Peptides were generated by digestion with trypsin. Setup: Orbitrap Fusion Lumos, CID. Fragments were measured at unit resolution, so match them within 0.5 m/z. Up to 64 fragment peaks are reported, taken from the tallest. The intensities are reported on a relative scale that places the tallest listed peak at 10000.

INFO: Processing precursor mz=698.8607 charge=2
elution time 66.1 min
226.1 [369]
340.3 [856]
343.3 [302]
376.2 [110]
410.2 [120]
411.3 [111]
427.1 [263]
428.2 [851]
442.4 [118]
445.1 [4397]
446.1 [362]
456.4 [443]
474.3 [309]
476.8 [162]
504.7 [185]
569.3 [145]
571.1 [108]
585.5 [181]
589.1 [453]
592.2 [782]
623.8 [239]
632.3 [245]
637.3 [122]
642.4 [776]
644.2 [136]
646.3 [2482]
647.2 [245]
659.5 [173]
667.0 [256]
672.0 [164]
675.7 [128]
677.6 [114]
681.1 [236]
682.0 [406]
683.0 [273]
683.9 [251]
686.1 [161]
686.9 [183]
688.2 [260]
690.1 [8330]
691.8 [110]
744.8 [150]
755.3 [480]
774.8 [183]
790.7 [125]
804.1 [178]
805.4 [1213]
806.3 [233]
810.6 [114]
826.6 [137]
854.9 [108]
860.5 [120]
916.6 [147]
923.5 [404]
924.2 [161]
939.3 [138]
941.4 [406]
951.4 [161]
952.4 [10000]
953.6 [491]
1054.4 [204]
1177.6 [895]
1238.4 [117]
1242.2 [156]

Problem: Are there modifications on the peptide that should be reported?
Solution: Yes, record a TMT 6/10/11-plex tag on the N-terminus and oxidation on M5.

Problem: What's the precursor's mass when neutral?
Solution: The m/z less the proton mass (1.00728), all multiplied by 2, is 1395.707 Da.

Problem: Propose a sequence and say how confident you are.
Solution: [TMT6plex]-LLWYM[Oxidation]PQNS (99%)

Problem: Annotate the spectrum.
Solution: 952.4 [b5] | 690.1 [precursor-18(2+)] | 445.1 [y4] | 805.4 [b4] | 1177.6 [b7] | 428.2 [y4-17] | 592.2 [y5] | 642.4 [b3] | 953.6 [b5 isotope] | 755.3 [y6] | 456.4 [b2] | 941.4 [y7] | 923.5 [y7-18] | 446.1 [y4 isotope] | 343.3 [b1] | 427.1 [y4-18] | 806.3 [b4 isotope] | 1054.4 [y8]

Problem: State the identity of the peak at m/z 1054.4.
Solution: Ion y8 is the peak at m/z 1054.4: the last 8 residues (LWYMPQNS), charge 1+.

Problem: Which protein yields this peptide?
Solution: Dimethylaniline monooxygenase [N-oxide-forming] 4 (Fmo4, Q8VHG0), residues 552 to 560.